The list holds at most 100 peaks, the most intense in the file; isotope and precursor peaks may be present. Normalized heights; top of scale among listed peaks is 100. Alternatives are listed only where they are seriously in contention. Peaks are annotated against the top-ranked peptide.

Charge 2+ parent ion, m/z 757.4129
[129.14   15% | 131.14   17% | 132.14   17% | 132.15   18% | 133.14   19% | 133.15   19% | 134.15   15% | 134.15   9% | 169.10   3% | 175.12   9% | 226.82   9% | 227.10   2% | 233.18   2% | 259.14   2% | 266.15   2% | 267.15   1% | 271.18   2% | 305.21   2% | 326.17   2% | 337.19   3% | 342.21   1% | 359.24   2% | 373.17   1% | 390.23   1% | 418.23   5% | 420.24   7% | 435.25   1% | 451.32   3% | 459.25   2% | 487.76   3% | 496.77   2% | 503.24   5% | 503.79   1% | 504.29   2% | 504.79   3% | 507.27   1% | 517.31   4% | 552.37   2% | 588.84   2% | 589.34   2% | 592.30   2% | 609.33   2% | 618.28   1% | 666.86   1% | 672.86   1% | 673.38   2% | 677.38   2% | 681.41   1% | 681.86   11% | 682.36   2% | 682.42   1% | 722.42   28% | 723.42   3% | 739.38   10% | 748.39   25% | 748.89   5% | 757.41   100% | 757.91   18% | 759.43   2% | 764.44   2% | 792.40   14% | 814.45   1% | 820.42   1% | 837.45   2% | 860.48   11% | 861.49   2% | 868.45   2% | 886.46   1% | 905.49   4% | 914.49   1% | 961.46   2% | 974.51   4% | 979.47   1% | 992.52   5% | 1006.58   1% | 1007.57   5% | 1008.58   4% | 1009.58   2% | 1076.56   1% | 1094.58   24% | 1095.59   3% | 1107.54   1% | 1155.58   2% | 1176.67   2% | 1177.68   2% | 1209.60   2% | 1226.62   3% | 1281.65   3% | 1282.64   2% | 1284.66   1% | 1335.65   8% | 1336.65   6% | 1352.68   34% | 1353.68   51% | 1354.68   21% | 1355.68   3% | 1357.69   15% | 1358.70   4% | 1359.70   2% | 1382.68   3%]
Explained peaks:
y1: 175.12
y3: 359.24
y5: 609.33
y6: 722.42
y7: 837.45
y10: 1094.58
b1: 420.24
b2: 507.27
b4: 677.38
b5: 792.40
b6: 905.49
b7: 992.52
b8: 1155.58
b9: 1226.62
y2-17: 271.18
y3-17: 342.21
y4-18: 504.29
y5-17: 592.30
y7-17: 820.42
y10-18: 1076.56
b7-18: 974.51
prec^2: 757.41
int SGLD: 373.17
whole tag: 305.21
reporter: 129.14
reporter: 131.14
reporter: 132.14
reporter: 132.15
reporter: 133.14
reporter: 133.15
reporter: 134.15
reporter: 134.15
y6 13C: 723.42
prec^2 13C: 757.91
y10 13C: 1095.59
Interpretation: [+304.2071]-DSGLDISYALR
Estimated confidence: 99%
Modifications: a TMTpro tag on the N-terminus; Elemental formula: C60[13C]7H109N15[15N]2O22; Mass error: +0.3 ppm; Share of listed intensity explained: 54%; Bond coverage: 9 of 10; Observed mass: 1512.811 Da; Order taken from the database: G3-L4

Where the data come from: Protease for the digest: trypsin. Spectra were acquired on Orbitrap Fusion Lumos.